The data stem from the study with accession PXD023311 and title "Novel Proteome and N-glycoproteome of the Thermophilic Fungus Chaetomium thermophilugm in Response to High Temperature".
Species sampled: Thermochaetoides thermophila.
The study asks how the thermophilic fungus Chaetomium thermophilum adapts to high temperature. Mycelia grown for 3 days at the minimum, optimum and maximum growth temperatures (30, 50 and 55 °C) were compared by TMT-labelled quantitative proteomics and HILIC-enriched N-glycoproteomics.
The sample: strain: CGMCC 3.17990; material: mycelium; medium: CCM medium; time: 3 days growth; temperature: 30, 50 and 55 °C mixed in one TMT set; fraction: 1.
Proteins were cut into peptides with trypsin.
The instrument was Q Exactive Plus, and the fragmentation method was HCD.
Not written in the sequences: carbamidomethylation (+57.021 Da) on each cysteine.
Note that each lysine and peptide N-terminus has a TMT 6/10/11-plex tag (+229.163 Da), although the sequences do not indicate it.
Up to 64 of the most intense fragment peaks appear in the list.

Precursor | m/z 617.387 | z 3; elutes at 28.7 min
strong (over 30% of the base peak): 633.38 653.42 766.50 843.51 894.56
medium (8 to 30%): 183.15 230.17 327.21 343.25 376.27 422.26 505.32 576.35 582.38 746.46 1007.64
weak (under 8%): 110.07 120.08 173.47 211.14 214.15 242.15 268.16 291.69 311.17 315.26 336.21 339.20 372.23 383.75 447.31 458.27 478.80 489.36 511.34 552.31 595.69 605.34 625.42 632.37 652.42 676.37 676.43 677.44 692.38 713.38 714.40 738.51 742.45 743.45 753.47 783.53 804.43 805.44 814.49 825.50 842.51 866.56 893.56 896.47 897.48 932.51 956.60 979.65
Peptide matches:
  IPAAAIQIPIGAEK: secure
Molecular formula: C80[13C]8H150N18[15N]2O22 | Protein match: Elongation factor G, mitochondrial (MEF1, G0SBX5) | Taxon: Chaetomium thermophilum | Observed mass: 1849.139 Da
Identified fragments:
  843.51 y6
  653.42 b5
  633.38 y4
  894.56 b7
  766.50 b6
  582.38 b4
  422.26 y6 2+
  183.15 int IP-CO
  376.27 y1
  746.46 y5
  343.25 b1
  1007.64 b8
  505.32 y2
  576.35 y3
  230.17 intact tag
  242.15 int IQ
  211.14 int IP
  956.60 y7
  511.34 b3
  552.31 int PAAAIQ
  866.56 a7
  268.16 int PIG
  825.50 y6-H2O
  315.26 a1
  311.17 int PAAA
  214.15 int IQ-CO
  625.42 a5
  738.51 a6
  339.20 int QIP
  478.80 y7 2+
  979.65 a8